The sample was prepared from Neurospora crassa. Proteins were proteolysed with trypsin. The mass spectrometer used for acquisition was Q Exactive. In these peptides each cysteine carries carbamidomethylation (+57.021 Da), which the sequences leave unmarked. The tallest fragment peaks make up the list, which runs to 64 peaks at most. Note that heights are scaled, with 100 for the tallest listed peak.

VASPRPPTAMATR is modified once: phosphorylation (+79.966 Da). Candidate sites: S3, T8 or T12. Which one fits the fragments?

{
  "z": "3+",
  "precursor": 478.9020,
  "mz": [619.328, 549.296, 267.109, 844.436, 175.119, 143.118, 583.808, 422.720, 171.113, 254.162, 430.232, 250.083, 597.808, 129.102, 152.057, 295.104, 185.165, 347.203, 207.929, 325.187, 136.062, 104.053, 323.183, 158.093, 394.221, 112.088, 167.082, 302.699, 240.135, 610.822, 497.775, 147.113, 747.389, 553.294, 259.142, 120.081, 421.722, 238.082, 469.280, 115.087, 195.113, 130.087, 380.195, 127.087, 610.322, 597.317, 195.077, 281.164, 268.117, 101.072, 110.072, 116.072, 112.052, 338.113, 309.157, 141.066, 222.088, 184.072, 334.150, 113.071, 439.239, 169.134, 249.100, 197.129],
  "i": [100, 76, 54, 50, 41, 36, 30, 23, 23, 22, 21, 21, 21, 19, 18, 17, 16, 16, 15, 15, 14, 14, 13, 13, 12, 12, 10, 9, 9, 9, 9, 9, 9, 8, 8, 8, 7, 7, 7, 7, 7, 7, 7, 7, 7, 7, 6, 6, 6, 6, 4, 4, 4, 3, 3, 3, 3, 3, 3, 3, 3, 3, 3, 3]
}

Fits S3, not T8: y8 2+ at 422.720, y10 2+ at 549.296 and y8 at 844.436. With the modification on S3 there is a fit to y8 2+ at 422.720, y10 2+ at 549.296 and y8 at 844.436; with it on T12 there is not. S3 carries the modification: VAS[+79.9663]PRPPTAMATR.

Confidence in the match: firm
Assigned peaks: 104.053 is M immonium; 112.088 is R-NH3 immonium; 143.118 is a2; 158.093 is y1-NH3; 171.113 is b2; 175.119 is y1; 195.113 is internal PP; 240.135 is b3-H3PO4; 254.162 is internal PR; 259.142 is y2-NH3; 338.113 is b3; 347.203 is y3; 422.720 is y8 2+; 549.296 is y10 2+; 583.808 is y11-H3PO4 2+; 619.328 is y12-H3PO4 2+; 747.389 is y7; 844.436 is y8